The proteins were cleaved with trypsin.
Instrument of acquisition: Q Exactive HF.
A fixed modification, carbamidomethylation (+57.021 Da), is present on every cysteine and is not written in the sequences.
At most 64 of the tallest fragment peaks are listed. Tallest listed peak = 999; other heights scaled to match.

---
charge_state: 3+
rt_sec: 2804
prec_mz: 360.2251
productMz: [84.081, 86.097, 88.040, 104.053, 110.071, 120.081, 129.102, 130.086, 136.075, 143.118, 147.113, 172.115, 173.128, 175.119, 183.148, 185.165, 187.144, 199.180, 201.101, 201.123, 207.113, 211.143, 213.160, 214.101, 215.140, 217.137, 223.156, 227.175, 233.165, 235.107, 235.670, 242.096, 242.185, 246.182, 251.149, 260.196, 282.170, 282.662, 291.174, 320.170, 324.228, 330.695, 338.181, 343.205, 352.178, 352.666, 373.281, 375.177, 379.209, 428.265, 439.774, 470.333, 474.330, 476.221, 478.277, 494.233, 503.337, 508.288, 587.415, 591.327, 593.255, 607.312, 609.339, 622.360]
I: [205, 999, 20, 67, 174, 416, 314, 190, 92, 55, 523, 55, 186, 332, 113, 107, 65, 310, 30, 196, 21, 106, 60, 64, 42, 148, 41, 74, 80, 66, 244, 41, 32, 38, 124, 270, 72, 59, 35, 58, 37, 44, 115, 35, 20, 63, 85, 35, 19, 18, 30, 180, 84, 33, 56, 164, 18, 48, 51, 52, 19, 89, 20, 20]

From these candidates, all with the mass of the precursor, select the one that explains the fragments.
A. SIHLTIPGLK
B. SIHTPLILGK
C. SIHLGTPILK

Selected: C, SIHLGTPILK. Count the b and y ions that match: 5 for A, 4 for B and 11 for C.

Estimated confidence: 99%
Ions assigned: 84.081 [immonium K-NH3]; 86.097 [immonium L/I]; 110.071 [immonium H]; 129.102 [y1-H2O+]; 130.086 [y1-NH3+]; 147.113 [y1+]; 173.128 [a2+]; 183.148 [int. PI-CO]; 187.144 [y3++]; 199.180 [int. IL-CO]; 201.123 [b2+]; 211.143 [int. PI]; 223.156 [int. IH-CO]; 227.175 [int. IL]; 235.670 [y4++]; 242.185 [y2-H2O+]; 251.149 [int. IH]; 260.196 [y2+]; 320.170 [b3-H2O+]; 324.228 [int. PIL]; 338.181 [b3+]; 373.281 [y3+]; 439.774 [y8++]; 470.333 [y4+]; 508.288 [b5+]; 591.327 [b6-H2O+]; 609.339 [b6+]